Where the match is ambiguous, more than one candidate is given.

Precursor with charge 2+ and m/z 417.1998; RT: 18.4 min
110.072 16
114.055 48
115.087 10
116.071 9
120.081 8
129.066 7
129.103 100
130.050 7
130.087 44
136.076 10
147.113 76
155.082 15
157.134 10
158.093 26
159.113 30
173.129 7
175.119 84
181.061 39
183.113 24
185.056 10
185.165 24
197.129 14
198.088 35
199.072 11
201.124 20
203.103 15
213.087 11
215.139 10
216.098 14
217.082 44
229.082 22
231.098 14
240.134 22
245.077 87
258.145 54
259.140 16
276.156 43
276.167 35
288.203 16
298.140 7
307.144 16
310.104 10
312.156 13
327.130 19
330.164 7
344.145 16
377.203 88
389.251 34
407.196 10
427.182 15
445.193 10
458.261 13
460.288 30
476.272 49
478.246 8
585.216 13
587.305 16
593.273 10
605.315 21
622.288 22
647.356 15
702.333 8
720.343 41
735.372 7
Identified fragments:
  147.113 y(1)
  276.156 y(2)
  377.203 y(3)
  476.272 y(4)
  605.315 y(5)
  720.343 y(6)
  114.055 b(1)
  229.082 b(2)
  129.103 y(1)-H2O
  130.087 y(1)-NH3
  258.145 y(2)-H2O
  458.261 y(4)-H2O
  587.305 y(5)-H2O
  702.333 y(6)-H2O
  312.156 internal EVT-H2O
  330.164 internal EVT
  344.145 internal DEV
  445.193 internal DEVT
Potential peptides:
1. [+42.0106]-ADEVTEK, 99%
Mods: acetylation on the N-terminus | Molecular formula: C34H56N8O16 | Mass error: +4.3 ppm | Bond coverage: 6 of 6 | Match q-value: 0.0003 | Protein: Caveolin-1 (Cav1, P49817) | Position in protein: 33-39 | Species: Mus musculus | Neutral mass: 832.385 Da | Order not shown by the fragments: none

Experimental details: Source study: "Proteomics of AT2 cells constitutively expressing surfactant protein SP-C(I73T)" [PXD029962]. Sample source (organism): Mus musculus. Sample conditions: strain: C57BL/6J; material: isolated lung alveolar type 2 cells; genotype: Sftpc I73T knock-in (I73T/CreERT). The enzyme used for digestion was trypsin. These are HCD spectra acquired on Q Exactive HF.